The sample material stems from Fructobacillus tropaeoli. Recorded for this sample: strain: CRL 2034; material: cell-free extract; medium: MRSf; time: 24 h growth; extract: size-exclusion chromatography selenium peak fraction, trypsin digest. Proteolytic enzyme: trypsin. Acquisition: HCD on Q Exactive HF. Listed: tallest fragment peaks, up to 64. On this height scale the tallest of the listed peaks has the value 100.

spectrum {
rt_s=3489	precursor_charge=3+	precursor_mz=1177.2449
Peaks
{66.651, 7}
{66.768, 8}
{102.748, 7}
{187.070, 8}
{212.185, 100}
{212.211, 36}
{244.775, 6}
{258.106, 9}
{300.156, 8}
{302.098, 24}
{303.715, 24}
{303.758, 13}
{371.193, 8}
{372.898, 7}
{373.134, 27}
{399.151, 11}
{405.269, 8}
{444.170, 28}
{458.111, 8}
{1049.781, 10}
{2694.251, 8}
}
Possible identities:
- DADAALDAATNNQGFTAAQSAGTTAITNHVTAAQLK, 60%
- something unlisted, 40%
Fragment matches:
187.070,b2+
258.106,ADA internal
300.156,ALD internal
302.098,b3+
371.193,DAAL internal
373.134,b4+
444.170,b5+